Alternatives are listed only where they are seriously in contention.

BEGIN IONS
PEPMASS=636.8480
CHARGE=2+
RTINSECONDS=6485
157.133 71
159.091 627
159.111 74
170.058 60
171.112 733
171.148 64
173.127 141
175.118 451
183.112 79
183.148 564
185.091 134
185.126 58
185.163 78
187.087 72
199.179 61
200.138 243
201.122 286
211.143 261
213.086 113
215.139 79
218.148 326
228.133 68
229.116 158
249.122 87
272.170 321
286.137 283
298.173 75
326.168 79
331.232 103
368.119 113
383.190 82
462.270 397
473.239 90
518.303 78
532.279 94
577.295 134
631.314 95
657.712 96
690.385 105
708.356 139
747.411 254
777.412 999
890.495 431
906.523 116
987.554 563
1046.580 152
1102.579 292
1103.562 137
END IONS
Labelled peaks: {"y2": 218.148, "y3": 331.232, "y4": 462.270, "y5": 577.295, "y6": 690.385, "y7": 777.412, "y8": 890.495, "y9": 987.554, "y10": 1102.579, "b2": 171.112, "b3": 286.137, "b4": 383.190, "y2-H2O": 200.138, "y2-NH3": 201.122, "int. LA-CO": 157.133, "int. PL-CO": 183.148, "int. DP-CO": 185.091, "int. LA": 185.126, "int. PL": 211.143, "int. DP": 213.086, "int. ID": 229.116, "int. PLS": 298.173, "int. IDP": 326.168, "int. LDML": 473.239}
Interpretation: GIDPLSLDMLAK
Conf.: near certain, 99%
Mods: none; Monoisotopic mass: 1271.6795 Da; Explained intensity: 65%; Cleavages seen: 9 of 11; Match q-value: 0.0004; Observed mass: 1271.681 Da

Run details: The protease here was trypsin. MS/MS acquired on Q Exactive.